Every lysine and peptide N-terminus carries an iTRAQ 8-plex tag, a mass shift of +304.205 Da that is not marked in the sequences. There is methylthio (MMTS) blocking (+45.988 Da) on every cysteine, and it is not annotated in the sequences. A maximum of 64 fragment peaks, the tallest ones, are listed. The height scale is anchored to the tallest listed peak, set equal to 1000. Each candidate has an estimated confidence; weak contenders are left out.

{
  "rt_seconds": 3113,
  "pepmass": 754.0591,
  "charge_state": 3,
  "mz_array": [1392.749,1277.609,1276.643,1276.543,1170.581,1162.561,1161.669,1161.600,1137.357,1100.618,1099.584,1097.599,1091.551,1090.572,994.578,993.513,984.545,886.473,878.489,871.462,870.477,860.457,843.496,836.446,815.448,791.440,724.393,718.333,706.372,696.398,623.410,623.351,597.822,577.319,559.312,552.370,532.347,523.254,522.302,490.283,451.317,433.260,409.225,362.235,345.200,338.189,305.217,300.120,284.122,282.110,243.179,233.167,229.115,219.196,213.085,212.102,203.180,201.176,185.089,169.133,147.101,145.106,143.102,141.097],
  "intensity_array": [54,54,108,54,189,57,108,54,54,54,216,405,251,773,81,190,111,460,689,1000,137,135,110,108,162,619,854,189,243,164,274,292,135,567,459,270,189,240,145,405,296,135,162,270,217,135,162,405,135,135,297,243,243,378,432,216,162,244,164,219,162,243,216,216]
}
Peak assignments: 213.085 [int(PD)], 282.110 [int(PDS-H2O)], 284.122 [int(DAP)], 300.120 [int(PDS)], 338.189 [y2], 362.235 [b1], 409.225 [y3], 490.283 [b2], 522.302 [y4], 523.254 [int(FFID)], 559.312 [b3-H2O], 577.319 [b3], 623.351 [y5], 696.398 [a4], 706.372 [b4-H2O], 724.393 [b4], 791.440 [y7], 860.457 [y8-H2O], 871.462 [b5], 878.489 [y8], 984.545 [b6], 993.513 [y9], 1090.572 [y10], 1099.584 [b7], 1161.600 [y11]
Putative peptide: GQSFFIDAPDSPATLAYR, probability 99%
Elemental formula: C96[13C]7H154N25[15N]O31; Precursor mass error: +3.4 ppm; Share of listed intensity explained: 55%; Order not fixed by the main ion series: P12-A13, Y17-R18

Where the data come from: Organism: Homo sapiens. Experimental condition: strain: Calu-3; material: cells. The digesting enzyme was trypsin. Instrument for these spectra: TripleTOF 5600.